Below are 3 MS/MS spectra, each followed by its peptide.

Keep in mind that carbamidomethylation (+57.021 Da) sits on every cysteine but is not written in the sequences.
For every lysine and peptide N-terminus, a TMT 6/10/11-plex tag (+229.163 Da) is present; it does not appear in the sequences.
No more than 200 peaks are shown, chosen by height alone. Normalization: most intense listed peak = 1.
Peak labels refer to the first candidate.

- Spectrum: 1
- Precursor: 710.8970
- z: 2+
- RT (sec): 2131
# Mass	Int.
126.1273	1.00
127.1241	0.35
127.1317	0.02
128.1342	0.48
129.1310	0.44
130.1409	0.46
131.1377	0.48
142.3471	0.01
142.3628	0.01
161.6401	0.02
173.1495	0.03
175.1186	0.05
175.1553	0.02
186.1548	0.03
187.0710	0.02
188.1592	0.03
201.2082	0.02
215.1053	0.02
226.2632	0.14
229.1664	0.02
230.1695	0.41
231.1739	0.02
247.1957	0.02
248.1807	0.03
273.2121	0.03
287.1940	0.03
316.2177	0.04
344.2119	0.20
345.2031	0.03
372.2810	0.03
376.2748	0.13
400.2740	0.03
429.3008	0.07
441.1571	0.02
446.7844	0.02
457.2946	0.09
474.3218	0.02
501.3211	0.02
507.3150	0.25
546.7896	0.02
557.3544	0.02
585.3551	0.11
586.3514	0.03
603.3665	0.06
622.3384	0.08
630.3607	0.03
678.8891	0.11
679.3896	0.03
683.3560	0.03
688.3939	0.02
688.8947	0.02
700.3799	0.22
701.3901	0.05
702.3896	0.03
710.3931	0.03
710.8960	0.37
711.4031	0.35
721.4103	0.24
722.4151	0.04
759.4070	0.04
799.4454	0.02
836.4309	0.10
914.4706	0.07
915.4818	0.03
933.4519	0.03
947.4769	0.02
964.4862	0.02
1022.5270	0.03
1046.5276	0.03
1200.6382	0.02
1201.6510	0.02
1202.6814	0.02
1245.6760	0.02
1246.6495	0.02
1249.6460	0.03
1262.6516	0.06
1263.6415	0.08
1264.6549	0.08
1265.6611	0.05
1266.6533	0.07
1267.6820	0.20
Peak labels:
376.2748 → y1
507.3150 → y2
622.3384 → y3
721.4103 → y4
836.4309 → y5
964.4862 → y6
344.2119 → b1
457.2946 → b2
585.3551 → b3
700.3799 → b4
799.4454 → b5
914.4706 → b6
947.4769 → y6-NH3
683.3560 → b4-NH3
316.2177 → a1
429.3008 → a2
557.3544 → a3
710.8960 → precursor^2
230.1695 → intact tag
126.1273 → reporter
127.1241 → reporter
127.1317 → reporter
128.1342 → reporter
129.1310 → reporter
130.1409 → reporter
131.1377 → reporter
231.1739 → intact tag+i
711.4031 → precursor^2+i
722.4151 → y4+i
915.4818 → b6+i
Putative IDs:
1. NLQN[Deamidated]VDMK [confident, 99%]
Share of listed intensity explained: 76%
Cleavages seen: 7 of 7

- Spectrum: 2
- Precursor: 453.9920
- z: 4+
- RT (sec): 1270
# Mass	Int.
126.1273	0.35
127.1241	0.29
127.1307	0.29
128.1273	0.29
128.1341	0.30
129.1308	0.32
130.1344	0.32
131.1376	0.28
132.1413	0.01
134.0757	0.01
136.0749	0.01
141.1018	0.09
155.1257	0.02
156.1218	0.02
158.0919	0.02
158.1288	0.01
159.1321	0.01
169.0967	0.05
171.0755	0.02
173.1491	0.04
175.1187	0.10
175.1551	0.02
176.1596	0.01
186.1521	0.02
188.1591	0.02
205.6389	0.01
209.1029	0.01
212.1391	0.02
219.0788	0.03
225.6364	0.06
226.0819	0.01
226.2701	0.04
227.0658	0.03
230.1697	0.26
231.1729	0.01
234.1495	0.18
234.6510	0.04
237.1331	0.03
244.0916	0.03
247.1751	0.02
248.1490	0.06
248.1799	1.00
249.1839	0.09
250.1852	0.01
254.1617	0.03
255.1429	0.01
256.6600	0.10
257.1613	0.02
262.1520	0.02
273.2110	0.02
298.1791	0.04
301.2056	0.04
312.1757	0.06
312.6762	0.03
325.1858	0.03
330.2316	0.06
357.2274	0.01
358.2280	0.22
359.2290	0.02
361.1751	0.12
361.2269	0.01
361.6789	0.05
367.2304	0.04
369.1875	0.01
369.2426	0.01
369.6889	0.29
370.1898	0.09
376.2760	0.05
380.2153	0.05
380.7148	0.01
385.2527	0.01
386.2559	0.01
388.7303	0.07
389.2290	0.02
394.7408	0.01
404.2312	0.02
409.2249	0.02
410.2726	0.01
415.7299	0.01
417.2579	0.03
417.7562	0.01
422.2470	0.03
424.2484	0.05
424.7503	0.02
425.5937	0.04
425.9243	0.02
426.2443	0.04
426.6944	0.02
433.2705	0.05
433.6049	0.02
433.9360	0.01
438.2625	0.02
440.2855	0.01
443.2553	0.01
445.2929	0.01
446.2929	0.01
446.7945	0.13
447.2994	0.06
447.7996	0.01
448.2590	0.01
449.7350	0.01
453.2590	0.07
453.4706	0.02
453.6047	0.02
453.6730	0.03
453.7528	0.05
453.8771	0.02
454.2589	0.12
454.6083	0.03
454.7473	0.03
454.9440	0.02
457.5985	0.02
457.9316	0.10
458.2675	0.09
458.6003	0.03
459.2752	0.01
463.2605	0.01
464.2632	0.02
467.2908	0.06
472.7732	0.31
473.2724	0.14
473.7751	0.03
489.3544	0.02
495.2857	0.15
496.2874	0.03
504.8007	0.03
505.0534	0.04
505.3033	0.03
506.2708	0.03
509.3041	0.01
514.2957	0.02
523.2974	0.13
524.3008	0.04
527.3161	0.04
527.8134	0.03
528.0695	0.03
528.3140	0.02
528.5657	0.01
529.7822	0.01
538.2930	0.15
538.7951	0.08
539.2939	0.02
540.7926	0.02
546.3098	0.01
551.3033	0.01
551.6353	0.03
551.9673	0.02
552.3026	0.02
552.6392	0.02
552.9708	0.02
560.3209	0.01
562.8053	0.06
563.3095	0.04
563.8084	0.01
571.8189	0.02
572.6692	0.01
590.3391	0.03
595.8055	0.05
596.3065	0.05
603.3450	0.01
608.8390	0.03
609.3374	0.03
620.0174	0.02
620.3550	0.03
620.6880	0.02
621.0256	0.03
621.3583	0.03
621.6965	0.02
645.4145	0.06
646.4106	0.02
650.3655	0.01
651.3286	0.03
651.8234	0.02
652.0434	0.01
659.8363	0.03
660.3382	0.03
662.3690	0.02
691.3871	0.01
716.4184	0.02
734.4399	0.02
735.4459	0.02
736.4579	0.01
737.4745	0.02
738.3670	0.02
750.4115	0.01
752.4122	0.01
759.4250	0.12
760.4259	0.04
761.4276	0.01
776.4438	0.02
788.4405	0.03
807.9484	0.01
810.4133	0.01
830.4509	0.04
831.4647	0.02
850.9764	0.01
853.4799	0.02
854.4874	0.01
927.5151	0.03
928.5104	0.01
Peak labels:
175.1187 → y1
426.2443 → y4
523.2974 → y5
262.1520 → y5^2
776.4438 → y7
388.7303 → y7^2
424.2484 → y8^2
472.7732 → y9^2
538.2930 → y10^2
595.8055 → y11^2
659.8363 → y12^2
358.2280 → b1
495.2857 → b2
248.1490 → b2^2
312.1757 → b3^2
738.3670 → b4
369.6889 → b4^2
158.0919 → y1-NH3
254.1617 → y2-H2O
255.1429 → y2-NH3
506.2708 → y5-NH3
662.3690 → y6-NH3
759.4250 → y7-NH3
380.2153 → y7-NH3^2
415.7299 → y8-NH3^2
927.5151 → y9-NH3
464.2632 → y9-NH3^2
529.7822 → y10-NH3^2
651.3286 → y12-NH3^2
361.1751 → b4-NH3^2
426.6944 → b5-NH3^2
330.2316 → a1
467.2908 → a2
449.7350 → precursor-NH3^4
141.1018 → int(PA-CO)
169.0967 → int(PA)
244.0916 → int(QD)
422.2470 → int(PAPR)
230.1697 → intact tag
126.1273 → reporter
127.1241 → reporter
127.1307 → reporter
128.1273 → reporter
128.1341 → reporter
129.1308 → reporter
130.1344 → reporter
131.1376 → reporter
132.1413 → reporter+i
231.1729 → intact tag+i
312.6762 → b3^2+i
359.2290 → b1+i
361.6789 → b4-NH3^2+i
370.1898 → b4^2+i
380.7148 → y7-NH3^2+i
389.2290 → y7^2+i
424.7503 → y8^2+i
473.2724 → y9^2+i
473.7751 → y9^2+2i
496.2874 → b2+i
524.3008 → y5+i
538.7951 → y10^2+i
539.2939 → y10^2+2i
596.3065 → y11^2+i
660.3382 → y12^2+i
760.4259 → y7-NH3+i
761.4276 → y7-NH3+2i
928.5104 → y9-NH3+i
Putative IDs:
1. QHQDMPAPRPPGPR [confident, 99%]
Share of listed intensity explained: 57%
Cleavages seen: 10 of 13

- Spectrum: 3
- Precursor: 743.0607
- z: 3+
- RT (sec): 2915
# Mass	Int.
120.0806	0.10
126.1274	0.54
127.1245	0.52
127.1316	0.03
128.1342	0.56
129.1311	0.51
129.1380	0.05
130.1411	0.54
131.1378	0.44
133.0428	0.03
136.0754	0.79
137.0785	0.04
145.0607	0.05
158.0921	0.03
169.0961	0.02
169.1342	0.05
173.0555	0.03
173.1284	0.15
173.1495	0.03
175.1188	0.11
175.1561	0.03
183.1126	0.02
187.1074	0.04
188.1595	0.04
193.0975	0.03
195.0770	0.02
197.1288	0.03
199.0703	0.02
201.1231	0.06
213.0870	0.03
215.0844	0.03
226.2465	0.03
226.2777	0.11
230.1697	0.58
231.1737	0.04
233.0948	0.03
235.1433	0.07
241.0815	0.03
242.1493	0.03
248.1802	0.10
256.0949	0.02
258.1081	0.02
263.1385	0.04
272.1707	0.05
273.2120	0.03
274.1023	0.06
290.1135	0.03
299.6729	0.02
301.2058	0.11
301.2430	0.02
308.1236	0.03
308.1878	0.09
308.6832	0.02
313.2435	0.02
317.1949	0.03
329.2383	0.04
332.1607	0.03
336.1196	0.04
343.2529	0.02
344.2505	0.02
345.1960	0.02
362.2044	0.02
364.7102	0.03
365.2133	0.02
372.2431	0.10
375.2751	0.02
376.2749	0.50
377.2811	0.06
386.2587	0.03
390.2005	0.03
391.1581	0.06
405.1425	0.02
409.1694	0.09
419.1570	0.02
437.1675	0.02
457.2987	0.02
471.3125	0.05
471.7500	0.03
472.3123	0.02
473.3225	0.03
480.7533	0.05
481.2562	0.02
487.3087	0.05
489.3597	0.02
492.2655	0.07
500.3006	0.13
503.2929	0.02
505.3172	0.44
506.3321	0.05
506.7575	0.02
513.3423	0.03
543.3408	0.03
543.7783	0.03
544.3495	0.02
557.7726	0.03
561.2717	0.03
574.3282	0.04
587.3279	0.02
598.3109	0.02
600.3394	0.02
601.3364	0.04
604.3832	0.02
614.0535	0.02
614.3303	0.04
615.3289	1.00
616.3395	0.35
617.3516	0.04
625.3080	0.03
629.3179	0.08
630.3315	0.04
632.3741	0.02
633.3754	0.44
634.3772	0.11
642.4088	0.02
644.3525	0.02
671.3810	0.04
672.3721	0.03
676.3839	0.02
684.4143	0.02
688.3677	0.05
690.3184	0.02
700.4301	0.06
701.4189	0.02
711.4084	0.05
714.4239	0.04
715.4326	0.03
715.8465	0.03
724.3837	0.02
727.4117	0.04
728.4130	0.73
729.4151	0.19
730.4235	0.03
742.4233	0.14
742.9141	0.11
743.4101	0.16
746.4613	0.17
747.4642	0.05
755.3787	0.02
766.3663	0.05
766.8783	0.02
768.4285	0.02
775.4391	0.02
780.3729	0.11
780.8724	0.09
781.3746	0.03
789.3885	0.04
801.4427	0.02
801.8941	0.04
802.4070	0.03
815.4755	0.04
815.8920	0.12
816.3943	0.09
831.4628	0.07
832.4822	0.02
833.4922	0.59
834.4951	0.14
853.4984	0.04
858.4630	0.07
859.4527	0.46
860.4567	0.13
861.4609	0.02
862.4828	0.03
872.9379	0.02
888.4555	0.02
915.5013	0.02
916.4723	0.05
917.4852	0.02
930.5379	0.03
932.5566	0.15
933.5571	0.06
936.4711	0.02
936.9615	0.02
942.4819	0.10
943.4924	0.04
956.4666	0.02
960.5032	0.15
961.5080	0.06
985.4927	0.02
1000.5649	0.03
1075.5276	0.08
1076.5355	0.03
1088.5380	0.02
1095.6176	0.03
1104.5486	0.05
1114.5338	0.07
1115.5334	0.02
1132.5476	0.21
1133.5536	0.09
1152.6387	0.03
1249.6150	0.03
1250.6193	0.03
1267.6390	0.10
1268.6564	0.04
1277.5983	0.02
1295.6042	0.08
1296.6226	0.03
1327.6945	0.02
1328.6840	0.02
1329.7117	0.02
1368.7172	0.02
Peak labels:
376.2749 → y1
505.3172 → y2
633.3754 → y3
317.1949 → y3^2
746.4613 → y4
833.4922 → y5
932.5566 → y6
1095.6176 → y7
1152.6387 → y8
1368.7172 → y10
301.2058 → b1
372.2431 → b2
500.3006 → b3
615.3289 → b4
728.4130 → b5
859.4527 → b6
960.5032 → b7
1075.5276 → b8
1132.5476 → b9
1295.6042 → b10
487.3087 → y2-H2O
308.1878 → y3-H2O^2
815.4755 → y5-H2O
942.4819 → b7-H2O
1114.5338 → b9-H2O
1277.5983 → b10-H2O
273.2120 → a1
344.2505 → a2
831.4628 → a6
1104.5486 → a9
145.0607 → int(N[Deamidated]G-CO)
169.0961 → int(VS-H2O)
173.0555 → int(N[Deamidated]G)
173.1284 → int(SL-CO)
183.1126 → int(SL-H2O)
187.1074 → int(VS)
201.1231 → int(SL)
215.0844 → int(MT-H2O)
233.0948 → int(MT)
235.1433 → int(YV-CO)
242.1493 → int(LQ)
258.1081 → int(QE)
263.1385 → int(YV)
274.1023 → int(TN[Deamidated]G)
336.1196 → int(N[Deamidated]GY)
405.1425 → int(MTN[Deamidated]G)
437.1675 → int(TN[Deamidated]GY)
136.0754 → Imm-Y
230.1697 → intact tag
126.1274 → reporter
127.1245 → reporter
127.1316 → reporter
128.1342 → reporter
129.1311 → reporter
129.1380 → reporter
130.1411 → reporter
131.1378 → reporter
137.0785 → Imm-Y+i
231.1737 → intact tag+i
377.2811 → y1+i
634.3772 → y3+i
729.4151 → b5+i
730.4235 → b5+2i
747.4642 → y4+i
834.4951 → y5+i
860.4567 → b6+i
861.4609 → b6+2i
933.5571 → y6+i
943.4924 → b7-H2O+i
961.5080 → b7+i
1076.5355 → b8+i
1115.5334 → b9-H2O+i
1133.5536 → b9+i
Putative IDs:
1. AAQDLMTN[Deamidated]GYVSLQEK [confident, 99%]
Share of listed intensity explained: 70%
Cleavages seen: 15 of 15

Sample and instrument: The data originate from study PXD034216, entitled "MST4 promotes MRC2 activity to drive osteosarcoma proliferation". Species sampled: Homo sapiens. Sample conditions: strain: SaOS-2; material: osteosarcoma cells; tmt mix: MST4 overexpression and empty vector control, three replicates each. Protease: trypsin. The measurements used Orbitrap Fusion as the mass spectrometer and HCD for fragmentation.